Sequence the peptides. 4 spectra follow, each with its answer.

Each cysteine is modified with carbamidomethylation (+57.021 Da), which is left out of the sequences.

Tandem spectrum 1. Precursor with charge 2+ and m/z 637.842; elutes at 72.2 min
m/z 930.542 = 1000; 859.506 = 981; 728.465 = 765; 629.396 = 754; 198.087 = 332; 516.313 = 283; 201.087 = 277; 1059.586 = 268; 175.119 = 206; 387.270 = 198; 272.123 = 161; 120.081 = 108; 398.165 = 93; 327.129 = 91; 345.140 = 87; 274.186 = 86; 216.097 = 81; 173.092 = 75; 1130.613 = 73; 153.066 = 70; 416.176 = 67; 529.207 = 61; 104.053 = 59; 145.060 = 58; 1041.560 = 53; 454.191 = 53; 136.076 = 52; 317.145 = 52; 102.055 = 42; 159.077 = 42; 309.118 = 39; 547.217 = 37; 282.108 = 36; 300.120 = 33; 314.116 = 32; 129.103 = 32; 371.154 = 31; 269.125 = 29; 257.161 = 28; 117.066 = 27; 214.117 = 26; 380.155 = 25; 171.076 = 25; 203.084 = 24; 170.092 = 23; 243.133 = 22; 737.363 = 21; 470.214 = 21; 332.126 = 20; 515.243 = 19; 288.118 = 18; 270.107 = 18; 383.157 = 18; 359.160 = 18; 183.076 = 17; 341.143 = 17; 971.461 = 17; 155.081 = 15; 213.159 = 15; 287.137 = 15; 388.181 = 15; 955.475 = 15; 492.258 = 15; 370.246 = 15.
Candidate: GSAEAMVLELVR
Certainty: 0.99
Explained intensity: 89%
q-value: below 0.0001
From protein: G domain-containing protein (SMACR_05289, A0A8S8ZJY5)
Fragment matches:
y(8): 930.54
y(7): 859.51
y(6): 728.47
y(5): 629.40
b(3)-H2O: 198.09
y(4): 516.31
internal AE: 201.09
y(9): 1059.59
y(1): 175.12
y(3): 387.27
internal AEA: 272.12
b(5)-H2O: 398.17
b(4)-H2O: 327.13
b(4): 345.14
y(2): 274.19
b(3): 216.10
internal AE-CO: 173.09
y(10): 1130.61
b(5): 416.18
b(6)-H2O: 529.21
M immonium: 104.05
b(2): 145.06
a(4): 317.15
E immonium: 102.06
internal SA: 159.08
b(6): 547.22
internal EAM-H2O: 314.12
y(2)-NH3: 257.16
a(2): 117.07
internal AM: 203.08
internal LE: 243.13
internal EAM: 332.13
internal SAE: 288.12
internal SAE-H2O: 270.11
internal AE-H2O: 183.08
internal VL: 213.16
a(5): 388.18
y(3)-NH3: 370.25

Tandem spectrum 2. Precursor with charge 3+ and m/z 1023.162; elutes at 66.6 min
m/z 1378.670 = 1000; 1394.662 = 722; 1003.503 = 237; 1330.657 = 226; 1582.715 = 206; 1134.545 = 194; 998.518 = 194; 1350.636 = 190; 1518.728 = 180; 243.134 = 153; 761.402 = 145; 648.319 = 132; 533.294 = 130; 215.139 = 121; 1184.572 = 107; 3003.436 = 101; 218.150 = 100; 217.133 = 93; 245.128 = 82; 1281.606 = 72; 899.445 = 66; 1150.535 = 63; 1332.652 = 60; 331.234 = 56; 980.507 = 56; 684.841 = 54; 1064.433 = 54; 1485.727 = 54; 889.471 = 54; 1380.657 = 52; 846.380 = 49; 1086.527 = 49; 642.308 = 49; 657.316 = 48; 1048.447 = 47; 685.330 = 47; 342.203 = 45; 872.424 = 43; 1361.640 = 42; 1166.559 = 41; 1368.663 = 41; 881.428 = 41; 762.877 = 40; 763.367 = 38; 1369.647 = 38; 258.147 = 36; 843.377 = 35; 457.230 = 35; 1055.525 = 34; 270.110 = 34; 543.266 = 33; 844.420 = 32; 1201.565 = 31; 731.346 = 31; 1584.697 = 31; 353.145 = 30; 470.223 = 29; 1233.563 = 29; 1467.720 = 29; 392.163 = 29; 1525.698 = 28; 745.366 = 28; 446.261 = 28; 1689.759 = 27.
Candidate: ELVDGQKEVGETTVGM[Oxidation]PFMNQLDSDIAK
Certainty: 0.98
Explained intensity: 68%
From protein: G domain-containing protein (SMACR_05289, A0A8S8ZJY5)
Fragment matches:
y(12): 1378.67
y(9): 1003.50
y(14): 1582.72
y(10): 1134.55
b(9): 998.52
y(14)-CH4SO: 1518.73
b(2): 243.13
y(7): 761.40
y(6): 648.32
y(5): 533.29
a(2): 215.14
b(11): 1184.57
y(2): 218.15
internal PF-CO: 217.13
internal PF: 245.13
y(11): 1281.61
b(8): 899.45
y(3): 331.23
b(9)-H2O: 980.51
b(13)-H2O++: 684.84
b(14): 1485.73
y(8): 889.47
b(6): 642.31
b(13)-NH3++: 685.33
b(3): 342.20
y(8)-NH3: 872.42
y(12)-NH3: 1361.64
b(11)-H2O: 1166.56
b(13)-H2O: 1368.66
b(8)-H2O: 881.43
b(15)-H2O++: 762.88
y(13)++: 763.37
b(13)-NH3: 1369.65
y(5)-H2O++: 258.15
b(4): 457.23
b(10): 1055.53
b(22)-H2O++: 1201.57
b(14)-H2O: 1467.72
internal M[Oxidation]PF: 392.16
y(13): 1525.70
y(4): 446.26

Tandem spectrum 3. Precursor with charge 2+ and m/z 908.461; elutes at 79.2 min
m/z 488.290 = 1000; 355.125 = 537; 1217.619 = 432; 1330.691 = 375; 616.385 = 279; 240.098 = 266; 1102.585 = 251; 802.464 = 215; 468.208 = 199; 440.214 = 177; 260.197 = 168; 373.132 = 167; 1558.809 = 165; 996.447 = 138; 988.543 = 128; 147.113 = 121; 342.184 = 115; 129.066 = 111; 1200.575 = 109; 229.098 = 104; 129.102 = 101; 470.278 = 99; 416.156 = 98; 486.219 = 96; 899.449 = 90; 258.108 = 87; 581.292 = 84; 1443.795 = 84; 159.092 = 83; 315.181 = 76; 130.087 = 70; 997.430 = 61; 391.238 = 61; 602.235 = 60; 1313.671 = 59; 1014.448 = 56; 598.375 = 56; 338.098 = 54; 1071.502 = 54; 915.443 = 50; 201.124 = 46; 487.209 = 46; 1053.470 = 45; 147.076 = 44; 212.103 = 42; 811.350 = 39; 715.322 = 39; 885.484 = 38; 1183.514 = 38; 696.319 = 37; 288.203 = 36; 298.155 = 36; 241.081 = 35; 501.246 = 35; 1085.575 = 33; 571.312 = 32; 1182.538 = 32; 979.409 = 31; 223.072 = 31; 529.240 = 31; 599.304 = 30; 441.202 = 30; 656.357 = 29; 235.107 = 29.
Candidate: EQDLLDNWWKPMLK
Certainty: 0.99
Explained intensity: 81%
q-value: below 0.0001
From protein: G domain-containing protein (SMACR_05289, A0A8S8ZJY5)
Fragment matches:
y(4): 488.29
b(3)-H2O: 355.13
y(9): 1217.62
y(10): 1330.69
y(5): 616.39
b(2)-H2O: 240.10
y(8): 1102.59
y(6): 802.46
b(4)-H2O: 468.21
y(2): 260.20
b(3): 373.13
y(12): 1558.81
b(8)-H2O: 996.45
y(7): 988.54
y(1): 147.11
internal PML: 342.18
y(1)-H2O: 129.10
y(4)-H2O: 470.28
internal DNW: 416.16
b(4): 486.22
p-H2O++: 899.45
b(2): 258.11
b(5)-H2O: 581.29
W immonium: 159.09
internal WK: 315.18
y(1)-NH3: 130.09
b(8)-NH3: 997.43
y(3): 391.24
internal DNWW: 602.24
y(10)-NH3: 1313.67
b(8): 1014.45
internal NWW: 487.21
b(7)-NH3: 811.35
b(9)-NH3: 1183.51
b(6)-H2O: 696.32
b(2)-NH3: 241.08
a(5): 571.31
internal LDNW: 529.24
b(5): 599.30

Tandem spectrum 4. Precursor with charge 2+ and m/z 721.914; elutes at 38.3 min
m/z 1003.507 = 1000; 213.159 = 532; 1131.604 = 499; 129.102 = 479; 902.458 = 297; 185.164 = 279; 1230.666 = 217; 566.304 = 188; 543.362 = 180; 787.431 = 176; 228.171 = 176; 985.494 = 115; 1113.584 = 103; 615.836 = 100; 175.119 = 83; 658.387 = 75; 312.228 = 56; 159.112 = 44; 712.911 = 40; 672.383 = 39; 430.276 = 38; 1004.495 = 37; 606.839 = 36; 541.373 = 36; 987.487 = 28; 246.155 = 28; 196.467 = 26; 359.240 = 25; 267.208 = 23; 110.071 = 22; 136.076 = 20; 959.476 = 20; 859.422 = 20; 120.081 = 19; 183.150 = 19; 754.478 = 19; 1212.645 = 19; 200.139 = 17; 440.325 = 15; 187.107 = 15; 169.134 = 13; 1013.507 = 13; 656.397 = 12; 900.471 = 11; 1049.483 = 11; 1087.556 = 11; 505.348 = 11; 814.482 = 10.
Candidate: VLVKTDEDLALAR
Certainty: 0.99
Explained intensity: 83%
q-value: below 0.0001
From protein: G domain-containing protein (SMACR_05289, A0A8S8ZJY5)
Fragment matches:
y(9): 1003.51
b(2): 213.16
y(10): 1131.60
y(8): 902.46
a(2): 185.16
y(11): 1230.67
y(10)++: 566.30
y(5): 543.36
y(7): 787.43
internal VK: 228.17
y(9)-H2O: 985.49
y(10)-H2O: 1113.58
y(11)++: 615.84
y(1): 175.12
y(6): 658.39
b(3): 312.23
p-H2O++: 712.91
y(12)++: 672.38
y(4): 430.28
y(11)-H2O++: 606.84
b(5): 541.37
y(2): 246.16
y(3): 359.24
y(11)-H2O: 1212.65
b(4): 440.33
b(6): 656.40
b(8): 900.47

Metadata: The sample is from Sordaria macrospora. Mycelium ground in liquid nitrogen, buffer extraction, ethanol precipitation, trypsin or GluC digestion; fractionated peptides on Ultimate 3000 nanoLC with Q Exactive HF, or unfractionated on Orbitrap Fusion Lumos for label-free quantification and PRM; PEAKS searches. Conditions of this sample: strain: R19027 (wild type); genotype: wild type; genome: PRJNA391581; material: mycelium; time: 7 days; medium: BMM liquid medium; method: trypsin digestion, pH 8. Cleavage enzyme: trypsin.